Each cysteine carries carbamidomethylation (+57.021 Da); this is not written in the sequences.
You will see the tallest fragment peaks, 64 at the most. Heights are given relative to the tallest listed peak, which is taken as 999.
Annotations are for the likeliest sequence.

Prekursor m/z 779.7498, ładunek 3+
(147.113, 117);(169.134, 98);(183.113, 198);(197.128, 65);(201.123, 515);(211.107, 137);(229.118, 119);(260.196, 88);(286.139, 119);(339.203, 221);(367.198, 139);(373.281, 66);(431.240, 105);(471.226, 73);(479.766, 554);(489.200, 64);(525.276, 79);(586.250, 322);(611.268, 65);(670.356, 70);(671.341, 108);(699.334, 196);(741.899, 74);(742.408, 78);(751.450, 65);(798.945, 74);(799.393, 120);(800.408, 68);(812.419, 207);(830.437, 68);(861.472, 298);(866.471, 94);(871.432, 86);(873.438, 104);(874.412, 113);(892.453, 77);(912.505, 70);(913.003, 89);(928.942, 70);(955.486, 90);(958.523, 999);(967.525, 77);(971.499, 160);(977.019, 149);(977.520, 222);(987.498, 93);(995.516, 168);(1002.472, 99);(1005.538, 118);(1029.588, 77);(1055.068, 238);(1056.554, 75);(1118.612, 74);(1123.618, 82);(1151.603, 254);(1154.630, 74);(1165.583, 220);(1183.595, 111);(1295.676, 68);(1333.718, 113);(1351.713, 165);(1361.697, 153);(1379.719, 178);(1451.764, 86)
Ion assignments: {"y1": 147.113, "y2": 260.196, "y3": 373.281, "y7": 861.472, "y7++": 431.240, "y8": 958.523, "y8++": 479.766, "y13++": 741.899, "y16++": 912.505, "y17++": 977.019, "y19++": 1055.068, "b2": 229.118, "b3": 286.139, "b11": 1183.595, "b13": 1379.719, "b2-H2O": 211.107, "b4-H2O": 367.198, "b6-H2O": 611.268, "b11-H2O": 1165.583, "b13-H2O": 1361.697, "a2": 201.123, "a13": 1351.713, "internal PV-CO": 169.134, "internal PV": 197.128, "internal PPFE": 471.226, "internal PFED": 489.200, "internal PPFED": 586.250, "internal PPFEDL": 699.334, "y16++ isotope": 913.003, "y17++ isotope": 977.520}
Best match: EVGVEDLLGRDPVPPFEDLIK, probability 99%
Modified residues: none
Chemical formula: C106H169N25O34
Explained intensity: 62%
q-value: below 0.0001
Observed mass: 2336.228 Da

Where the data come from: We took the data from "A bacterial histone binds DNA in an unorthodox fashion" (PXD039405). Proteins were digested with trypsin. The method of fragmentation was HCD.